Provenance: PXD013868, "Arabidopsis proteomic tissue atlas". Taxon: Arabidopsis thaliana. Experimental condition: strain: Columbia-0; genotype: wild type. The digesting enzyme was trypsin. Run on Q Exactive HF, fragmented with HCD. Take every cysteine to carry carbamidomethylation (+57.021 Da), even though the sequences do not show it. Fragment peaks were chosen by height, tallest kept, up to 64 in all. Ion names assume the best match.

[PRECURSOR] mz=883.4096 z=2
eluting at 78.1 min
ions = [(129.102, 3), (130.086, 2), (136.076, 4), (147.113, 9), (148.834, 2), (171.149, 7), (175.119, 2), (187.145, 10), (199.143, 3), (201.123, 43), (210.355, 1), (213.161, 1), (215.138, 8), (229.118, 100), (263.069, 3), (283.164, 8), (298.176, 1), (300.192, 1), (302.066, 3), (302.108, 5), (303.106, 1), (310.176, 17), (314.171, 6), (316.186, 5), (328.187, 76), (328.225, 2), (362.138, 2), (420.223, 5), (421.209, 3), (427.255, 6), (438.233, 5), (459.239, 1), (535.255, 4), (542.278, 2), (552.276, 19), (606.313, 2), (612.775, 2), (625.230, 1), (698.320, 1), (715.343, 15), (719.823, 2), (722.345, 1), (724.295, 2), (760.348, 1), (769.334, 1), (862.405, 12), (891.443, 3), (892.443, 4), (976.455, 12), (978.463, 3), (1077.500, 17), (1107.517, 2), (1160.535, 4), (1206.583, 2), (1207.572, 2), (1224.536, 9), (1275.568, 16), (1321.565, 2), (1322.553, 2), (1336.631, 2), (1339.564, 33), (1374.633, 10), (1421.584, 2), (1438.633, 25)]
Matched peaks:
y(1) +K	147.11
y(2) +Y	310.18
y(3) +Q	438.23
y(4) +N	552.28
y(5) +Y	715.34
y(6) +F	862.41
y(7) +N	976.46
y(8) +T	1077.50
y(9) +M[Oxidation]	1224.54
y(9)^2	612.78
y(10) +D	1339.56
y(11) +V	1438.63
y(11)^2	719.82
b(2) +DL	229.12
b(3) +V	328.19
b(4) +V	427.26
b(5) +D	542.28
y(1)-18	129.10
y(1)-17	130.09
y(3)-18	420.22
y(3)-17	421.21
y(4)-17	535.26
y(5)-17	698.32
y(9)-64	1160.54
y(10)-64	1275.57
y(11)-64	1374.63
y(12)-18^2	760.35
a(2)	201.12
a(3)	300.19
internal VV-28	171.15
internal VV	199.14
internal LV	213.16
internal DM[Oxidation]	263.07
internal VVD	314.17
internal VDM[Oxidation]	362.14
imm Y	136.08
Potential peptides:
- DLVVDM[Oxidation]TNFYNQYK, 0.99
Mods: oxidation on M6
Elemental formula: C79H116N18O26S
Error: +1.0 ppm
Explained intensity: 86%
Observed mass: 1764.805 Da
Residues the ladder does not order: D1-L2